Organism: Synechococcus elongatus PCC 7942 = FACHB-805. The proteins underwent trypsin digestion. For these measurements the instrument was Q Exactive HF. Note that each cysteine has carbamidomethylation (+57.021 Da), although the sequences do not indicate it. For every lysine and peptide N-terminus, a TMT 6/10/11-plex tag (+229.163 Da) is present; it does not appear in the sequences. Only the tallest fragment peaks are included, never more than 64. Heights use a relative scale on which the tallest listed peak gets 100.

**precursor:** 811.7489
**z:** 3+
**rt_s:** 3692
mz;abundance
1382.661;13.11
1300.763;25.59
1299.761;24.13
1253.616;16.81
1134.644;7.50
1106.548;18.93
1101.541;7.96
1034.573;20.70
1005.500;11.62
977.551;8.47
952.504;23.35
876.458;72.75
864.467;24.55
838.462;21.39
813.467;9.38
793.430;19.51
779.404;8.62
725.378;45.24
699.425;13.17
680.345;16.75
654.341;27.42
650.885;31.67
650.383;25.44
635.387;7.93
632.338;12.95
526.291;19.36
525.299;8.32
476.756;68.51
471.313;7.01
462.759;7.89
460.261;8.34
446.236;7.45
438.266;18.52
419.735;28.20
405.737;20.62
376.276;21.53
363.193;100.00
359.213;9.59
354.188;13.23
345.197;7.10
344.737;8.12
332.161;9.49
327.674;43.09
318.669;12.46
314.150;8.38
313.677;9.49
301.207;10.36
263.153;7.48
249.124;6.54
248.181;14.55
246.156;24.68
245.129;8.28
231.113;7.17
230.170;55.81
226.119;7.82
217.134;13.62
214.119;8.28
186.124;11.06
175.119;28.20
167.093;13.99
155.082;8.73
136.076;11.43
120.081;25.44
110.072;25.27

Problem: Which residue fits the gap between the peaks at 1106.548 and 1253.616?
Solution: Observed 147.068, residue mass 147.068, matched to phenylalanine (F).

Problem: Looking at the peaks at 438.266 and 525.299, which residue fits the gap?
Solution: A difference of 87.033 is observed; it matches serine (S), residue mass 87.032.

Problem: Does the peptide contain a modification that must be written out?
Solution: No, there is none to report.

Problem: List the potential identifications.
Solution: AHSEAINVEFTEPFSVAEAR
Assignment confidence: 99%
Other contenders: n/a

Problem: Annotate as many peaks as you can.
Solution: 363.193 -> b5^2, 876.458 -> y8, 476.756 -> b7^2, 230.170 -> intact tag, 725.378 -> b5, 327.674 -> b4^2, 175.119 -> y1, 419.735 -> b6^2, 654.341 -> b4, 120.081 -> F immonium, 110.072 -> H immonium, 246.156 -> y2, 952.504 -> b7, 838.462 -> b6, 526.291 -> b8^2, 1106.548 -> y10, 438.266 -> b2, 1253.616 -> y11, 217.134 -> internal PF-CO, 354.188 -> b5-H2O^2, 1382.661 -> y12, 632.338 -> y6, 318.669 -> b4-H2O^2, 1005.500 -> y9, 186.124 -> internal NV-CO, 301.207 -> b1, 332.161 -> internal PFS, 779.404 -> y7, 314.150 -> internal PFS-H2O, 525.299 -> b3, 214.119 -> internal NV, 245.129 -> internal PF, 263.153 -> b3^2, 446.236 -> y4, 231.113 -> internal FT-H2O, 249.124 -> internal FT

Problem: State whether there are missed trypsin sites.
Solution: Missed cleavages: none.

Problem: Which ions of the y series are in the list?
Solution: y1, y2, y4, y6, y7, y8, y9, y10, y11 and y12.

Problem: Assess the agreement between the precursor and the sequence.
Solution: Calculated m/z 811.7464 implies an error of +3.0 ppm.